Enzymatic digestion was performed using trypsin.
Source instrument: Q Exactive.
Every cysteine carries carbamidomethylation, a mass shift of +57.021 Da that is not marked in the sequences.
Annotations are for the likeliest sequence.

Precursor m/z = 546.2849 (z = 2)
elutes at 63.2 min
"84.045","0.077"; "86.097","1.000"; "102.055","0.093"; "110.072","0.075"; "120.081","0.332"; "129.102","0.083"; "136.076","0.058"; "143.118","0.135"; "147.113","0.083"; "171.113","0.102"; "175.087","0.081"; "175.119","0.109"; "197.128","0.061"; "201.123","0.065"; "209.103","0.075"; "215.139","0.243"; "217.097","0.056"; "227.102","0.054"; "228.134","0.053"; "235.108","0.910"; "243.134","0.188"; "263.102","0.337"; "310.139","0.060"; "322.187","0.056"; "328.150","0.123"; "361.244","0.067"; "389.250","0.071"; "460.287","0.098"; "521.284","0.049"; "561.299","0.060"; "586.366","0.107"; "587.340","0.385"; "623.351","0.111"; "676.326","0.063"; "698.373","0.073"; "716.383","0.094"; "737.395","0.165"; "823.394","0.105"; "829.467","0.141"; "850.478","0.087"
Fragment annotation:
86.097: imm(L/I)
235.108: a2
587.340: y5
263.102: b2
120.081: imm(F)
215.139: int TI
243.134: int LE
829.467: y7
328.150: int PET
716.383: y6
102.055: imm(E)
129.102: y1-18
147.113: y1
84.045: imm(E-18)
698.373: y6-18
361.244: y3
197.128: int TI-18
310.139: int PET-18
227.102: int EP
ID: DFLEPETIK, probability 0.99
Modifications: none
Molecular formula: C50H78N10O17
Precursor error: +0.6 ppm
Explained intensity: 71%
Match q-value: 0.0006
Observed mass: 1090.555 Da
Stretches of unproven order: D1-F2, P5-E6, T7-I8